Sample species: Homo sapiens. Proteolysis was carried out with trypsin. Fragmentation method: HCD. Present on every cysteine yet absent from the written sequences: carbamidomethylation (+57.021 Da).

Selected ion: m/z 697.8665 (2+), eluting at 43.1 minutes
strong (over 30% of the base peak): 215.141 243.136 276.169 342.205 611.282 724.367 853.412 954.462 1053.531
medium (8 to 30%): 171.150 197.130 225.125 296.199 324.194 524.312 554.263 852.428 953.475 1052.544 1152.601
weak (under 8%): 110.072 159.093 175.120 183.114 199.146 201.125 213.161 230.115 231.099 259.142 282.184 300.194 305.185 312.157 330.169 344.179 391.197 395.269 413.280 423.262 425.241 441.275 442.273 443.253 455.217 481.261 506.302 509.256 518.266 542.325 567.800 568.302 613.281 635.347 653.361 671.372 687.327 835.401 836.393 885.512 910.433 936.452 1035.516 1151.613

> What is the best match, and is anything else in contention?
ELVVTQ(+0.98)LGYDTR, confident, 99%

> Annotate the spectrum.
175.120 y1 +R | 276.169 y2 +T | 391.197 y3 +D | 554.263 y4 +Y | 611.282 y5 +G | 724.367 y6 +L | 853.412 y7 +Q(+0.98) | 954.462 y8 +T | 1053.531 y9 +V | 1152.601 y10 +V | 243.136 b2 +EL | 342.205 b3 +V | 441.275 b4 +V | 542.325 b5 +T | 671.372 b6 +Q(+0.98) | 259.142 y2-NH3 | 835.401 y7-H2O | 836.393 y7-NH3 | 936.452 y8-H2O | 1035.516 y9-H2O | 518.266 y9-H2O 2+ | 567.800 y10-H2O 2+ | 225.125 b2-H2O | 324.194 b3-H2O | 423.262 b4-H2O | 524.312 b5-H2O | 653.361 b6-H2O | 215.141 a2 | 413.280 a4 | 171.150 int VV-CO | 183.114 int VT-H2O | 199.146 int VV | 201.125 int VT | 213.161 int LV | 231.099 int TQ(+0.98) | 282.184 int VVT-H2O | 300.194 int VVT | 312.157 int VTQ(+0.98)-H2O | 330.169 int VTQ(+0.98) | 443.253 int VTQ(+0.98)L | 568.302 y10-H2O 2+ 13C